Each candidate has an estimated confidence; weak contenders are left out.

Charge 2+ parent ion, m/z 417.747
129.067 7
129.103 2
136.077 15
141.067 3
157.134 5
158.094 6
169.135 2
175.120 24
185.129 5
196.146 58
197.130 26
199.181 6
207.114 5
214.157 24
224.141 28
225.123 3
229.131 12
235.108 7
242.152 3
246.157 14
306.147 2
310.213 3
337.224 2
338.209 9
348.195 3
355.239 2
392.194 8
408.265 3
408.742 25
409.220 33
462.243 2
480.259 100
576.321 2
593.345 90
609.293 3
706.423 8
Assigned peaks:
mz,ion
175.12,y1 +R
246.16,y2 +A
409.22,y3 +Y
480.26,y4 +A
593.35,y5 +I
706.42,y6 +L
242.15,b2 +QL
355.24,b3 +I
158.09,y1-NH3
229.13,y2-NH3
392.19,y3-NH3
576.32,y5-NH3
224.14,b2-H2O
225.12,b2-NH3
337.22,b3-H2O
338.21,b3-NH3
408.27,b4-H2O
214.16,a2
408.74,parent-H2O²⁺
157.13,int(IA-CO)
185.13,int(IA)
207.11,int(AY-CO)
235.11,int(AY)
306.15,int(AYA)
348.20,int(IAY)
136.08,Imm-Y
Peptide: QLIAYAR (prob. 99%)
Modifications: none
Explained intensity: 80%
Bonds covered: 6 of 6
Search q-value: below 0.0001

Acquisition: The specimen is from Arabidopsis thaliana. Sample details: strain: Col-0; genotype: wild type; material: seedlings (cotyledons); treatment: lincomycin; time: 6 days after sowing; extract: soluble protein fraction. Digestion protease: trypsin. The measurements were made on Q Exactive.